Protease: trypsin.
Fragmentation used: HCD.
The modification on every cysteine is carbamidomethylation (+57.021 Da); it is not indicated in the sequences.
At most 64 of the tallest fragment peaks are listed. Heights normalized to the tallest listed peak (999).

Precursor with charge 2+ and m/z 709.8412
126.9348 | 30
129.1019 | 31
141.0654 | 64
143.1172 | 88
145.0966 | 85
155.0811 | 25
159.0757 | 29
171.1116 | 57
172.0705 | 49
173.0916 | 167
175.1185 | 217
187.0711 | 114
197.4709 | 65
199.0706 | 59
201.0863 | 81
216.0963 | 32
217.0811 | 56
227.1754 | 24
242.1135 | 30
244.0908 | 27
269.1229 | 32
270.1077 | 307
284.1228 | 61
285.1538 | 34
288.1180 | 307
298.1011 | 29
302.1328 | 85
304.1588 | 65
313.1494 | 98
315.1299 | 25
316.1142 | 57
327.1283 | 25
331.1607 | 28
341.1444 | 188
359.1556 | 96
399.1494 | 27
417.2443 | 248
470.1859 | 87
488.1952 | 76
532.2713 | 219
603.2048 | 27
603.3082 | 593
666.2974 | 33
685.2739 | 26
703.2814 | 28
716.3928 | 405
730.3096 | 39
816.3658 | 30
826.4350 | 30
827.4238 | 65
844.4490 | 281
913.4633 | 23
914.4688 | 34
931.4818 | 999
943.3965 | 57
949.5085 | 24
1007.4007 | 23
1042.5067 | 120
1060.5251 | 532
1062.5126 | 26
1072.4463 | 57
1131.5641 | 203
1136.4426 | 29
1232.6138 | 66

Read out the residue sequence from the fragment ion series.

Given a precursor m/z of 709.8412 and a charge of 2+, the neutral mass equals 1417.668 Da.

From a start of water plus a proton (19.018), the y ions read from the C-terminal end:
y1 175.1185: +156.1007 = R
y2 304.1588: +129.0403 = E
y3 417.2443: +113.0855 = L/I
y4 532.2713: +115.0270 = D
y5 603.3082: +71.0369 = A
y6 716.3928: +113.0846 = L/I
y7 844.4490: +128.0562 = Q
y8 931.4818: +87.0328 = S
y9 1060.5251: +129.0433 = E
y10 1131.5641: +71.0390 = A
y11 1232.6138: +101.0497 = T
Remainder from the last y ion to MH+: 186.06 = maybe W, or A + D, or E + G; order not shown

b ladder, starting at 1.007 for a proton, read from the N-terminus:
b ion 187.0711: +186.0638 = maybe W, or A + D, or E + G; order not shown
b ion 288.1180: +101.0469 = T
b ion 359.1556: +71.0376 = A
b ion 488.1952: +129.0396 = E
b ion 703.2814: +215.0862 = maybe N + T, or Q + S; order not shown
b ion 816.3658: +113.0844 = L/I

What the steps support is [gap 186.0638]TAESQLADLER; they leave the rest open. Any L could be I.

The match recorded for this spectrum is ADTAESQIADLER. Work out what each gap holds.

186.0638: AD, 186.064 by calculation
Peptide mass: 1417.669 Da (calculated).

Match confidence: 0.99
Marked peaks: y1 at 175.1185, y2 at 304.1588, y3 at 417.2443, y4 at 532.2713, y5 at 603.3082, y6 at 716.3928, y7 at 844.4490, y8 at 931.4818, y9 at 1060.5251, y10 at 1131.5641, y11 at 1232.6138, b2 at 187.0711, b3 at 288.1180, b4 at 359.1556, b5 at 488.1952, b7 at 703.2814, b8 at 816.3658, y7-H2O at 826.4350, y7-NH3 at 827.4238, y8-H2O at 913.4633, y9-H2O at 1042.5067, b3-H2O at 270.1077, b4-H2O at 341.1444, b5-H2O at 470.1859, b7-H2O at 685.2739, a2 at 159.0757, a4 at 331.1607, TA-CO internal at 145.0966, TA-H2O internal at 155.0811, TA internal at 173.0916, DT-H2O internal at 199.0706, AE internal at 201.0863, SQ internal at 216.0963, DT internal at 217.0811, TAE-H2O internal at 284.1228, TAE internal at 302.1328